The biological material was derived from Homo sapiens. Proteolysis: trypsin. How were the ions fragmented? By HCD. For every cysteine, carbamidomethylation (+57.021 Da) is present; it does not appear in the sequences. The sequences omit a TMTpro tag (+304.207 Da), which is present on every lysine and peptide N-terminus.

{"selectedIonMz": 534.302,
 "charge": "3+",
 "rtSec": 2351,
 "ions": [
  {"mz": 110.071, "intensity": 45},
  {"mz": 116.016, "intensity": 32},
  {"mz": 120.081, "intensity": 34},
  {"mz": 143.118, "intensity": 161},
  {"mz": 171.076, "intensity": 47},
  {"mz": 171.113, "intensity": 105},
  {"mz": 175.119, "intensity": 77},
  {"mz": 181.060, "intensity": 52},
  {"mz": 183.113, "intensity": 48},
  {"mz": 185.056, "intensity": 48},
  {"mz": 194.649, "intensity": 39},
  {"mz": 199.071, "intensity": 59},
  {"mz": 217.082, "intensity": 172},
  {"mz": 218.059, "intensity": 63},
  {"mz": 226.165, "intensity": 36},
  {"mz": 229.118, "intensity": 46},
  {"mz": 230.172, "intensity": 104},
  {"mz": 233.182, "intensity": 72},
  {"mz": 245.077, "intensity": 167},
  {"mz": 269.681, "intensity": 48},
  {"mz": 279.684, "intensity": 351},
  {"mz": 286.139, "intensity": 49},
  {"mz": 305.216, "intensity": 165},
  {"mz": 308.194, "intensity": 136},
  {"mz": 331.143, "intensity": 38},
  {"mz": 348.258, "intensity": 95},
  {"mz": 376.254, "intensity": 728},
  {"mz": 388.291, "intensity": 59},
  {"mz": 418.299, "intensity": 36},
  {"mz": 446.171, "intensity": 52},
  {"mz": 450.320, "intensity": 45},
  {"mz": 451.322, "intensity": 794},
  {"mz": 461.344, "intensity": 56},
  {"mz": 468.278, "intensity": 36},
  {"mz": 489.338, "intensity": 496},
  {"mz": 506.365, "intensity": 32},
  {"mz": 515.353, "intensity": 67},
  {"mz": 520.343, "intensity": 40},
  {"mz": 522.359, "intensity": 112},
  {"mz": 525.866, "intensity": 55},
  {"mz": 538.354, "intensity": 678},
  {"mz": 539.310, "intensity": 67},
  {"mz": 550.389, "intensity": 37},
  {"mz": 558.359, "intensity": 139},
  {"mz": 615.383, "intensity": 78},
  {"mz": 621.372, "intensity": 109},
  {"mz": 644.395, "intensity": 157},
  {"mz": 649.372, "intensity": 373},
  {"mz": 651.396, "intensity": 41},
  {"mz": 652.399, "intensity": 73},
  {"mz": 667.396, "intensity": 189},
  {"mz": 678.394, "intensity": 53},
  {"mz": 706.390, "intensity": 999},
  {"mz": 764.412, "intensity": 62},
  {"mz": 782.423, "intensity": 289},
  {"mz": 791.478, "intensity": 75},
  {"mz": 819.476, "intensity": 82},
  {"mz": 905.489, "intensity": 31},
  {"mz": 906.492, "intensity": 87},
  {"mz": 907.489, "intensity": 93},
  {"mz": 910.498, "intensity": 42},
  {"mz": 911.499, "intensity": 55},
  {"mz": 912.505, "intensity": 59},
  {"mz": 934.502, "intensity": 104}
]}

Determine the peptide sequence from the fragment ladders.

Converting the precursor at m/z 534.302 (3+) to neutral mass gives 1599.884 Da.

From a start of water plus a proton (19.018), the y ions read from the C-terminal end:
y1 451.322: +432.304 = K(+304.21)
y2 538.354: +87.032 = S
y3 667.396: +129.042 = E
y4 782.423: +115.027 = D
From the final y ion to the whole peptide (MH+): 818.47 = an unassigned stretch

Here is the b series, read from the N-terminus and starting from a proton (1.007):
b1 376.254: +375.247 = A with the terminal +304.21
b2 489.338: +113.084 = L/I
b3 649.372: +160.034 = C(+57.02)
b4 706.390: +57.018 = G
b5 819.476: +113.086 = L/I
b6 934.502: +115.026 = D
Remainder from the last b ion to MH+ minus water: 648.38 = an unassigned stretch

The spectrum matches ALCGLDESK, whose calculated mass is 1599.879 Da. Caveat: nothing in these steps tells L from I.

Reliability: confident
Matched peaks:
| m/z | ion |
|---|---|
| 706.39 | b4 |
| 451.32 | y1 |
| 376.25 | b1 |
| 538.35 | y2 |
| 489.34 | b2 |
| 649.37 | b3 |
| 782.42 | y4 |
| 667.40 | y3 |
| 217.08 | int(ES) |
| 245.08 | int(DE) |
| 305.22 | whole tag |
| 143.12 | int(GL-CO) |
| 621.37 | a3 |
| 171.11 | int(GL) |
| 934.50 | b6 |
| 348.26 | a1 |
| 819.48 | b5 |
| 791.48 | a5 |
| 218.06 | int(CG) |
| 764.41 | y4-H2O |
| 199.07 | int(ES-H2O) |
| 461.34 | a2 |
| 678.39 | a4 |
| 446.17 | int(CGLD) |
| 286.14 | int(GLD) |
| 269.68 | y2++ |
| 229.12 | int(LD) |
| 520.34 | y2-H2O |
| 331.14 | int(LCG) |
| 226.17 | y1++ |